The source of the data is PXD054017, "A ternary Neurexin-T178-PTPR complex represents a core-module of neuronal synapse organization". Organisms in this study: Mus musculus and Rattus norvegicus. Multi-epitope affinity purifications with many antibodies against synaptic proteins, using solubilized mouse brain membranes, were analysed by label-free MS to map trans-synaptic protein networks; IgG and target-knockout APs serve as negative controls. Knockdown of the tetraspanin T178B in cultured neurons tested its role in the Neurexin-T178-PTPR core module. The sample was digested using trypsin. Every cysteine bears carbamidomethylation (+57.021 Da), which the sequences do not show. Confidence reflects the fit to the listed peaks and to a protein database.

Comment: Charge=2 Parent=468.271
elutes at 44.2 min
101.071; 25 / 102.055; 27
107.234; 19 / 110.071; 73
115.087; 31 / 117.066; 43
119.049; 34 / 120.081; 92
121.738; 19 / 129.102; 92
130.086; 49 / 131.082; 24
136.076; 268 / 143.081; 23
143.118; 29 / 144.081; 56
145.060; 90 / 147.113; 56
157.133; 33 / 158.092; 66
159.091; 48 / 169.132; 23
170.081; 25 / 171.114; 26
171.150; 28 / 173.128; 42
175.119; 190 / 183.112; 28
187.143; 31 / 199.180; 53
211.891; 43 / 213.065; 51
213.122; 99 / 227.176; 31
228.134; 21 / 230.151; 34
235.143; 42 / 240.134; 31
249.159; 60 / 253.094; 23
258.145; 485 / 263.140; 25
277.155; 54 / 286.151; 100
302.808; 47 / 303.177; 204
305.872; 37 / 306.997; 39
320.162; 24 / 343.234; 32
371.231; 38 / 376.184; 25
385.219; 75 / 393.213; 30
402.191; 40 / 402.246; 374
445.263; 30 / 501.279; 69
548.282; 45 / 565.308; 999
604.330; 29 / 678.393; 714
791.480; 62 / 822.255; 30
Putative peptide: SGLLYVGAR (very strong)
Mods: none
Formula: C42H70N12O12
Calculated mass: 934.5236 Da
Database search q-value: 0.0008
Fragment annotation:
  117.066 a2
  136.076 immonium Y
  143.118 int(GL-CO)
  145.060 b2
  158.092 y1-NH3
  171.114 int(GL)
  175.119 y1
  199.180 int(LL-CO)
  227.176 int(LL)
  228.134 int(VGA)
  230.151 a3
  235.143 int(YV-CO)
  240.134 b3-H2O
  249.159 int(LY-CO)
  258.145 b3
  263.140 int(YV)
  277.155 int(LY)
  286.151 y3-NH3
  303.177 y3
  320.162 int(YVG)
  343.234 a4
  371.231 b4
  385.219 y4-NH3
  402.246 y4
  548.282 y5-NH3
  565.308 y5
  678.393 y6
  791.480 y7